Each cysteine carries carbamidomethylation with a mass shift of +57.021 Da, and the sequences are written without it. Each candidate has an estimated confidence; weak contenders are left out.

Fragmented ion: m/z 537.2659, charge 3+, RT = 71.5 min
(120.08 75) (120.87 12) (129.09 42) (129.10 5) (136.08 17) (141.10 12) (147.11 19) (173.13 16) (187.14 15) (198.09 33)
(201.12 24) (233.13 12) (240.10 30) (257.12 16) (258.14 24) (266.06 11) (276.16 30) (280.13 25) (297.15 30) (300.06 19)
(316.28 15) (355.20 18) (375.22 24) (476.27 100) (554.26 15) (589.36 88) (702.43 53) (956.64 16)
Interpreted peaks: 147.11: y(1) | 276.16: y(2) | 375.22: y(3) | 476.27: y(4) | 589.36: y(5) | 702.43: y(6) | 258.14: y(2)-18 | 198.09: b(2)-98 | 297.15: b(3)-98 | 554.26: b(5)-98 | 173.13: int TV-28 | 201.12: int TV | 257.12: int QQ
Hits:
#1 S[Phospho]QVEQQQLITVEK | 99%
Modifications: phosphorylation on S1 | Error: -0.1 ppm | Cleavages seen: 6 of 12 | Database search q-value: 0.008 | From protein: ATPase family AAA domain-containing protein 2 (ATAD2, Q6PL18) | Order not fixed by the main ion series: S1-Q7

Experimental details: Taxonomy: Homo sapiens. The sample: strain: Nalm-6; material: leukaemia cells isolated from co-culture; health: acute lymphoblastic leukaemia; medium: RPMI 1640 with 10% FBS; extract: phosphopeptides (TiO2 enrichment). The peptides result from digestion with trypsin. Measurements were performed with Q Exactive as the instrument.